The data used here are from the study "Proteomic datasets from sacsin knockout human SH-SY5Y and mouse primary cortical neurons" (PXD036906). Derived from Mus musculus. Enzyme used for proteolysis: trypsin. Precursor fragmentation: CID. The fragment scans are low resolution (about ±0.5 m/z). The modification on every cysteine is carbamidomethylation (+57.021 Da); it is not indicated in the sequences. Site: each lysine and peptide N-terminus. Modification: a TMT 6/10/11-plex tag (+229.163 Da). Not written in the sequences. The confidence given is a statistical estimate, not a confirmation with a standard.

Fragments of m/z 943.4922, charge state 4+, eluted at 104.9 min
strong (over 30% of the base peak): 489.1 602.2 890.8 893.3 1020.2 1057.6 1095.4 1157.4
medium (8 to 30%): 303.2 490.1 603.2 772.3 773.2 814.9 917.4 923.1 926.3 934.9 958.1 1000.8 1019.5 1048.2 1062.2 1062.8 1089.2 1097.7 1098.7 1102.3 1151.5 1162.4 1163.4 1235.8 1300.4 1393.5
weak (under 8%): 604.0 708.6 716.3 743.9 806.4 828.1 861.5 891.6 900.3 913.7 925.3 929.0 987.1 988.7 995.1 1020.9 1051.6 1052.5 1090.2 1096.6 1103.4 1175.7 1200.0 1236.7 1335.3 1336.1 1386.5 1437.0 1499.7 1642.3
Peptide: DLLQLLGSCQEAARPQLAEFQADSQGLLWQR
P(correct): 90%
Mods: only the fixed ones
Precursor mass error: -0.4 ppm
Explained intensity: 37%
Protein's organism: Mus musculus
Observed mass: 3769.940 Da
Residues whose order the peaks leave open: D1-L6, G7-A13, P15-L17, Q21-A22, D23-S24, G26-L27, Q30-R31
Identified fragments:
303.2 → y2
489.1 → y3
490.1 → y3 M+1
602.2 → y4
603.2 → y4 M+1
772.3 → y6
773.2 → y6 M+1
814.9 → b13++
893.3 → b14++
900.3 → y7
925.3 → b6
1051.6 → b8-H2O
1062.2 → b17++
1097.7 → b18++
1102.3 → y9
1103.4 → y9 M+1
1162.4 → b19++
1235.8 → b20++
1335.3 → b22++